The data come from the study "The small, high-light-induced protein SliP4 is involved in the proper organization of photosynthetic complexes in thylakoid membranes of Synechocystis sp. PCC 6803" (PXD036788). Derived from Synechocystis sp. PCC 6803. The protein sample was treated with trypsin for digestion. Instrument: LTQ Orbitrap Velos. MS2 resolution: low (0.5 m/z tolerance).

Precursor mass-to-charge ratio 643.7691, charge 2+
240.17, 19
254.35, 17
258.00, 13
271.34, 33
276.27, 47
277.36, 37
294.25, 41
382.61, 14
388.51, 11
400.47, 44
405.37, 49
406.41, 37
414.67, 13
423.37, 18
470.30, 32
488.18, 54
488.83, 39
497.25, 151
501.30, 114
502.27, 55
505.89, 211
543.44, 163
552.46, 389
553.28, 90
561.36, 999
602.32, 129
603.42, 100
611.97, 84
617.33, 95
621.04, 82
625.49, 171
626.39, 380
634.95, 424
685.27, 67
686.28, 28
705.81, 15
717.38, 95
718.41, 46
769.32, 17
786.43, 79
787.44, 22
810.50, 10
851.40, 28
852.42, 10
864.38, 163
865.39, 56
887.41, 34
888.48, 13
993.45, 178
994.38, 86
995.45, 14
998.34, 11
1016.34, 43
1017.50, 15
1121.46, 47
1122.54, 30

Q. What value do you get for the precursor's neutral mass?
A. (m/z − 1.00728) × 2 = 1285.524 Da.

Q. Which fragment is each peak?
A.
271.34 → b(2)
276.27 → y(2)-H2O
294.25 → y(2)
405.37 → y(3)-H2O
497.25 → b(8)^2
501.30 → b(4)
552.46 → b(9)-H2O^2
561.36 → b(9)^2
602.32 → b(5)
634.95 → precursor-H2O^2
685.27 → y(5)
686.28 → y(5) iso1
717.38 → b(6)
718.41 → b(6) iso1
786.43 → y(6)
787.44 → y(6) iso1
864.38 → b(7)
865.39 → b(7) iso1
887.41 → y(7)
888.48 → y(7) iso1
993.45 → b(8)
994.38 → b(8) iso1
1016.34 → y(8)
1017.50 → y(8) iso1
1121.46 → b(9)
1122.54 → b(9) iso1

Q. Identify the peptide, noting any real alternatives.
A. NRETTDM[Oxidation]EQF (prob. 99%)